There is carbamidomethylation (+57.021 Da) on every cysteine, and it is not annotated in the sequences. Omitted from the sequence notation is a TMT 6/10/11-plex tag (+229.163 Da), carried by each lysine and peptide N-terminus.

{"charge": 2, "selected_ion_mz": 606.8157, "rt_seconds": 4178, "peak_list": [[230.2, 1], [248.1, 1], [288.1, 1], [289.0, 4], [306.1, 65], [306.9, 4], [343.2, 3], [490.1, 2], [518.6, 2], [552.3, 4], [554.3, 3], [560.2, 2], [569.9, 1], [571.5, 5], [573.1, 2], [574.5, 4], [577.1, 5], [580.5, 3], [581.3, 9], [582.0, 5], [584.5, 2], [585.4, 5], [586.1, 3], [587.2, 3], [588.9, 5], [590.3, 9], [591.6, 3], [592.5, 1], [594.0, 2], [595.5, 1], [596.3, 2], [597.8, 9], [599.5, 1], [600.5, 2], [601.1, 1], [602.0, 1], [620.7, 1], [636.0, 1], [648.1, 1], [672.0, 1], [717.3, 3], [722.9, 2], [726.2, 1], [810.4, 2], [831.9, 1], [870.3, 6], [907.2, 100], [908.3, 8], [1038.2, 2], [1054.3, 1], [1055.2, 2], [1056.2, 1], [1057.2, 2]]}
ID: LFSASGDMR (high, 99%)
Modified residues: only the fixed ones; Calculated mass: 1211.6171 Da; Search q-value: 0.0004; From protein: Cation-independent mannose-6-phosphate receptor (Igf2r, Q07113); Position in protein: 2150-2158; Order taken from the database: S3-D7, M8-R9
Identified fragments: {"y2": 306.1, "y8": 870.3, "b1": 343.2, "b2": 490.1, "b7": 907.2, "y2-NH3": 289.0, "b5-H2O": 717.3, "p-H2O++": 597.8, "b7 isotope": 908.3}

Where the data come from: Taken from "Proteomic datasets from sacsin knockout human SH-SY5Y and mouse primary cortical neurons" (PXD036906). The specimen is from Mus musculus. Proteins were digested with trypsin. The spectra were recorded with CID fragmentation. The fragment scans are low resolution (about ±0.5 m/z).